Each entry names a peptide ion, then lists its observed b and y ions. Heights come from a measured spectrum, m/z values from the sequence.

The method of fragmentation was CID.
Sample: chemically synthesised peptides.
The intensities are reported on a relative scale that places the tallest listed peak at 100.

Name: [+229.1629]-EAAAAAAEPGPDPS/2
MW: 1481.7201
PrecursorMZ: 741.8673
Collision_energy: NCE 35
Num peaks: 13
415.182 2 y4
569.257 100 y6
572.324 2 b4
643.361 3 b5
698.299 12 y7
714.398 5 b6
769.336 2 y8
785.435 18 b7
840.373 2 y9
911.411 1 y10
914.478 83 b8
1068.552 2 b10
1280.632 4 b12

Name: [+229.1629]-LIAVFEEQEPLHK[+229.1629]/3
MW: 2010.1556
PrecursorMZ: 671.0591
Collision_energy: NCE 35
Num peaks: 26
257.171 40 y2++
313.713 6 y3++
343.254 11 b1
362.239 62 y4++
376.276 55 y1
426.761 4 y5++
456.338 12 b2
490.790 8 y6++
513.335 52 y2
527.375 15 b3
555.311 17 y7++
619.833 3 y8++
626.419 66 y3
723.471 100 y4
742.901 5 y10++
773.512 32 b5
778.420 10 y11++
818.451 26 b12++
834.962 12 y12++
852.514 11 y5
902.555 41 b6
980.573 2 y6
1031.597 24 b7
1159.656 10 b8
1288.699 33 b9
1498.835 3 b11

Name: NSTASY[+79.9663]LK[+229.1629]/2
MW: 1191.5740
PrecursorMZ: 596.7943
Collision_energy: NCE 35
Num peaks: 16
202.082 6 b2
303.130 4 b3
374.167 11 b4
376.276 100 y1
410.214 12 y4++
445.733 7 y5++
461.199 6 b5
489.360 52 y2
496.257 44 y6++
539.773 13 y7++
704.229 14 b6
732.389 24 y3
817.313 21 b7
819.422 72 y4
890.459 41 y5
991.506 6 y6

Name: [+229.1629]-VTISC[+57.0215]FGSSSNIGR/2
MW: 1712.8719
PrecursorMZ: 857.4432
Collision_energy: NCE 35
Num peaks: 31
329.239 37 b1
345.224 7 y3
360.685 5 y7++
389.196 1 y8++
430.286 41 b2
459.267 7 y4
462.730 1 y9++
542.746 8 y10++
543.370 27 b3
546.299 23 y5
586.262 1 y11++
630.402 25 b4
633.331 12 y6
642.804 1 y12++
693.328 2 y13++
720.363 12 y7
777.385 34 y8
790.433 30 b5
924.453 25 y9
937.501 23 b6
994.523 19 b7
1081.555 17 b8
1084.484 33 y10
1168.587 38 b9
1171.516 100 y11
1255.619 3 b10
1284.600 30 y12
1369.662 18 b11
1385.648 89 y13
1482.746 9 b12
1539.767 12 b13

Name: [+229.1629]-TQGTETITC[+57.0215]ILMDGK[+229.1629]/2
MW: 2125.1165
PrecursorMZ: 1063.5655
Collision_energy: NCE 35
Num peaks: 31
331.218 4 b1
376.276 24 y1
433.297 100 y2
459.276 9 b2
516.298 7 b3
548.324 15 y3
617.346 10 b4
640.351 16 y9++
679.365 25 y4
690.875 3 y10++
746.388 28 b5
755.396 3 y11++
792.449 28 y5
834.431 4 y13++
847.436 30 b6
898.460 4 y14++
905.533 15 y6
960.520 30 b7
1166.611 39 y8
1221.598 10 b9
1279.695 13 y9
1334.682 16 b10
1380.743 21 y10
1447.766 19 b11
1509.785 10 y11
1578.807 6 b12
1610.833 3 y12
1667.855 9 y13
1693.834 52 b13
1750.855 9 b14
1795.913 4 y14

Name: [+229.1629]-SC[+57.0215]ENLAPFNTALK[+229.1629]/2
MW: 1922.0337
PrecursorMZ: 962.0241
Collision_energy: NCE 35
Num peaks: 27
317.202 2 b1
376.276 17 y1
477.233 3 b2
489.360 10 y2
510.308 2 y7++
545.827 1 y8++
560.397 9 y3
606.275 10 b3
659.390 2 y10++
661.445 7 y4
720.318 23 b4
775.488 7 y5
833.402 44 b5
904.440 91 b6
922.556 9 y6
1001.492 6 b7
1019.609 100 y7
1090.646 29 y8
1148.561 6 b8
1203.730 6 y9
1262.604 5 b9
1317.773 10 y10
1363.651 4 b10
1434.688 7 b11
1446.815 1 y11
1547.773 11 b12
1606.846 1 y12

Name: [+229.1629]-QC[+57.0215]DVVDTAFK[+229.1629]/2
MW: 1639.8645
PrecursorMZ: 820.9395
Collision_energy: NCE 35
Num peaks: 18
358.229 13 b1
376.276 18 y1
518.259 6 b2
523.344 24 y2
594.381 12 y3
633.286 93 b3
695.429 100 y4
732.355 28 b4
810.456 17 y5
831.423 13 b5
909.524 23 y6
946.450 95 b6
1008.593 60 y7
1047.498 7 b7
1118.535 13 b8
1123.620 8 y8
1265.603 16 b9
1283.650 23 y9

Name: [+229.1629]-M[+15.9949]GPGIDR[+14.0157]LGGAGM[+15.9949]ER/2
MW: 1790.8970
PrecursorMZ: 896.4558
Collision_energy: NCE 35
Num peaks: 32
304.162 1 y2
377.206 2 b1
434.227 3 b2
488.753 3 y9++
508.218 1 y4
579.255 2 y5
588.301 1 b4
602.809 2 y11++
607.332 1 b10++
631.320 2 y12++
636.277 3 y6
642.850 3 b11++
679.846 10 y13++
693.298 5 y7
701.385 3 b5
708.357 11 y14++
744.879 4 b13++
806.383 9 y8
809.400 18 b14++
816.412 100 b6
976.499 66 y9
986.529 4 b7
1091.526 2 y10
1099.613 2 b8
1156.635 3 b9
1204.610 2 y11
1213.656 1 b10
1284.693 1 b11
1341.715 2 b12
1358.685 2 y13
1415.706 3 y14
1617.793 14 b14

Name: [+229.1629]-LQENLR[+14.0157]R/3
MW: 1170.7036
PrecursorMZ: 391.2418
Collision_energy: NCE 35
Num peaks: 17
173.121 2 y2++
175.119 35 y1
229.664 13 y3++
286.685 100 y4++
343.254 33 b1
345.236 20 y2
351.206 5 y5++
415.236 12 y6++
458.320 4 y3
471.313 36 b2
499.303 48 b6++
572.363 10 y4
600.355 36 b3
701.405 1 y5
714.398 13 b4
827.482 10 b5
829.464 1 y6

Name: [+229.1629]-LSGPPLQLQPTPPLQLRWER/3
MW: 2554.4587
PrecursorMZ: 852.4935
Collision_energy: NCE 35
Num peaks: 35
343.254 12 b1
430.286 11 b2
444.246 3 y6++
487.308 38 b3
490.241 11 y3
549.314 3 y8++
584.361 12 b4
597.841 30 y9++
646.342 6 y4
648.365 5 y10++
681.413 3 b5
696.891 24 y11++
759.426 6 y5
760.920 6 y12++
794.497 35 b6
817.462 44 y13++
881.492 3 y14++
887.485 6 y6
922.556 33 b7
986.560 6 y16++
1000.569 3 y7
1033.620 14 b17++
1035.086 21 y17++
1035.640 33 b8
1063.597 38 y18++
1097.621 8 y8
1107.113 100 y19++
1126.659 6 b18++
1163.699 64 b9
1191.181 76 b19++
1194.674 12 y9
1260.751 3 b10
1295.722 3 y10
1361.799 11 b11
1392.775 18 y11

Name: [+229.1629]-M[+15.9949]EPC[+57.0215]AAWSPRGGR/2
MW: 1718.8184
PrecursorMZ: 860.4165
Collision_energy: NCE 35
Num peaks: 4
506.248 33 b2
607.796 33 y11++
815.427 67 y7
1214.585 100 y11

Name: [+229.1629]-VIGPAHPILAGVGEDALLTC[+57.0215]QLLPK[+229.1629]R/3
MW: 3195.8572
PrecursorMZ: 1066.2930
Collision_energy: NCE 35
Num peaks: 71
329.239 8 b1
402.750 5 b6++
442.323 12 b2
492.332 5 y6++
499.344 10 b3
507.819 8 b8++
532.377 5 y2
564.361 8 b9++
572.347 8 y7++
596.397 5 b4
599.879 10 b10++
622.871 2 y8++
628.390 12 b11++
629.430 35 y3
667.434 27 b5
677.924 8 b12++
679.413 8 y9++
706.435 12 b13++
735.955 5 y10++
742.514 12 y4
770.956 5 b14++
771.474 43 y11++
804.493 43 b6
828.470 32 b15++
855.598 20 y5
863.988 25 b16++
893.508 15 y13++
901.546 18 b7
920.530 18 b17++
922.019 15 y14++
971.553 22 y15++
977.072 30 b18++
983.656 25 y6
1000.064 25 y16++
1014.630 30 b8
1027.596 22 b19++
1035.583 65 y17++
1092.125 10 y18++
1107.611 8 b20++
1127.714 12 b9
1143.687 20 y7
1148.667 5 y19++
1171.641 20 b21++
1197.193 100 y20++
1198.751 22 b10
1228.183 30 b22++
1244.735 30 y8
1255.772 10 b11
1265.723 25 y21++
1284.725 43 b23++
1301.241 5 y22++
1333.251 27 b24++
1349.767 38 y23++
1354.841 10 b12
1357.819 22 y9
1378.278 32 y24++
1411.862 15 b13
1434.820 43 y25++
1470.903 18 y10
1511.880 45 b25++
1540.905 8 b14
1541.940 18 y11
1655.932 20 b15
1656.967 12 y12
1726.969 5 b16
1786.009 2 y13
1840.053 2 b17
1843.031 10 y14
1942.099 2 y15
1953.137 2 b18
1999.121 5 y16

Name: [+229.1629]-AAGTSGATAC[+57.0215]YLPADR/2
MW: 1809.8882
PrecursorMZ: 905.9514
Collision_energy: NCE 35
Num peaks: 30
290.146 2 y2
301.207 21 b1
361.183 2 y3
372.244 21 b2
429.266 18 b3
458.236 73 y4
530.314 25 b4
571.320 21 y5
617.346 18 b5
674.367 20 b6
720.333 1 y14++
734.383 24 y6
745.404 35 b7
846.452 35 b8
894.414 13 y7
917.489 16 b9
965.451 26 y8
1066.499 34 y9
1077.520 32 b10
1137.536 16 y10
1194.557 38 y11
1240.583 51 b11
1281.589 40 y12
1353.667 100 b12
1382.637 13 y13
1439.658 38 y14
1450.720 1 b13
1510.695 38 y15
1521.757 4 b14
1636.784 58 b15